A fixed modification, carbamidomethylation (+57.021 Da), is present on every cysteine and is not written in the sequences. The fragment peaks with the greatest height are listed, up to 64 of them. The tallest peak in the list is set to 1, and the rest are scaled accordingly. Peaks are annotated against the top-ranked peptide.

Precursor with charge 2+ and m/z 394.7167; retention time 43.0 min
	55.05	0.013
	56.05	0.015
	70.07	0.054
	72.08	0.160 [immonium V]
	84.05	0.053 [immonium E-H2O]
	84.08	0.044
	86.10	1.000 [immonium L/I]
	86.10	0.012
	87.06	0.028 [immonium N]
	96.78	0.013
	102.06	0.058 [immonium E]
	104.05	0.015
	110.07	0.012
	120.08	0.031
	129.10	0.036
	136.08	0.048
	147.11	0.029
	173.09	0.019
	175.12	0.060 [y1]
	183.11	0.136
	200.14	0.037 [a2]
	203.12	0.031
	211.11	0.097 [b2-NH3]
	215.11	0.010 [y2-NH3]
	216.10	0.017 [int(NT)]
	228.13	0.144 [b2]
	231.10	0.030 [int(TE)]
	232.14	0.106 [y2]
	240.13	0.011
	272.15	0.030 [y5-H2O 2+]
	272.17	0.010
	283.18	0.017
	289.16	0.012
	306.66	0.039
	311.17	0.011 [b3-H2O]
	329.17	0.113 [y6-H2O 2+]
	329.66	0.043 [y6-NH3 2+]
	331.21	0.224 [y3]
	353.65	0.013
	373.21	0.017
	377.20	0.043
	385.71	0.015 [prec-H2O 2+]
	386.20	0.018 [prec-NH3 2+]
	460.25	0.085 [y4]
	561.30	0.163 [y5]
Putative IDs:
1) LNTEVGR (0.99)
PTMs: none
Formula: C32H57N11O12
Theoretical neutral mass: 787.4188 Da
Explained intensity: 79%
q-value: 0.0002
Protein match: Glutamate synthase [NADPH] small chain (gltD, P09832)
Protein's organism: Escherichia coli
Observed mass: 787.419 Da

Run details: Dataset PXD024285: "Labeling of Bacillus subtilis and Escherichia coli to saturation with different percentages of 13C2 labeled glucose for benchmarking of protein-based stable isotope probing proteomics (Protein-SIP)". The study's record names Escherichia coli and Bacillus subtilis subsp. subtilis 6051-HGW. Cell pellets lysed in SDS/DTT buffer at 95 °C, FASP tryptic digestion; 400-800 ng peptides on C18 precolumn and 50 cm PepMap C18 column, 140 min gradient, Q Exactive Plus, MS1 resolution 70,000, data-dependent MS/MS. Recorded for this sample: strain: K12; material: cells; medium: M9 minimal medium with glucose; treatment: glucose-2-13C labeling; dose: 0% 13C2 glucose (natural abundance). The peptides come from proteins digested with trypsin. Spectra from Q Exactive Plus, fragmentation method HCD.